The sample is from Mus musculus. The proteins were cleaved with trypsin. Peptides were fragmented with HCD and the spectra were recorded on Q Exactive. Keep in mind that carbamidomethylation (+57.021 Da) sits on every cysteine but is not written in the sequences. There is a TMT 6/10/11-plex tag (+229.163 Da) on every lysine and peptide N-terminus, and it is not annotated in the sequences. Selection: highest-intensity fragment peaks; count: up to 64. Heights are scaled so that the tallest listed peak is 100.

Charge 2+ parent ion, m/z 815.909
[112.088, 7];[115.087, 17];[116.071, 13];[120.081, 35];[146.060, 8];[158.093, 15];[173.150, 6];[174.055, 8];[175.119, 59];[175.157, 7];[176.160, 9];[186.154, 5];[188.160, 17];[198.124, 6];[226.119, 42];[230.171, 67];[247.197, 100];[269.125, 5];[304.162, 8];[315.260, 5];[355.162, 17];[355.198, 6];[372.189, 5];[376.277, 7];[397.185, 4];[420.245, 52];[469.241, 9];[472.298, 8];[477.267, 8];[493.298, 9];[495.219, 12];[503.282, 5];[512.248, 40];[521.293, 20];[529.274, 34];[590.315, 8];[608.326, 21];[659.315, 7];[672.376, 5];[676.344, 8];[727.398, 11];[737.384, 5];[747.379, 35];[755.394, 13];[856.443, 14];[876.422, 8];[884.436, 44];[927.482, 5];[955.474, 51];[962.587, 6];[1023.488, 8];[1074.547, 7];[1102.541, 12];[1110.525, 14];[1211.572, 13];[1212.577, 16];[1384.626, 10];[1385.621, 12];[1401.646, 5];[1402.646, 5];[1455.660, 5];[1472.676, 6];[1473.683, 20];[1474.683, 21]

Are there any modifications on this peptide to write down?
Yes, this peptide has oxidation to kynurenine on W1.

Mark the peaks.
ion	m/z
tag ion	230.17
y1	175.12
b1	420.25
b6	955.47
b5	884.44
internal-PQ	226.12
y8^2+	512.25
y6	747.38
F immonium	120.08
y4	529.27
b3	608.33
b2	521.29
internal-PQE	355.16
y10 iso1	1212.58
y1-NH3	158.09
a5	856.44
y9	1110.53
y10	1211.57
b4	755.39
b7	1102.54
a4	727.40
a2	493.30
y5	676.34
y7	876.42
y8	1023.49
b3-H2O	590.32
y2	304.16
y5-NH3	659.32
a7	1074.55
R-NH3 immonium	112.09
internal-PQ-CO	198.12
b2-H2O	503.28
a6	927.48
b4-H2O	737.38

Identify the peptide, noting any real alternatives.
- W(+3.99)TSFEAFPQER [90%]

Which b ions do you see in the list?
b1, b2, b3, b4, b5, b6 and b7.

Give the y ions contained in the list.
y1, y2, y4, y5, y6, y7, y8, y9 and y10.

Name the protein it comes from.
Kelch-like protein 40 (Klhl40, Q9D783), residues 537 to 547.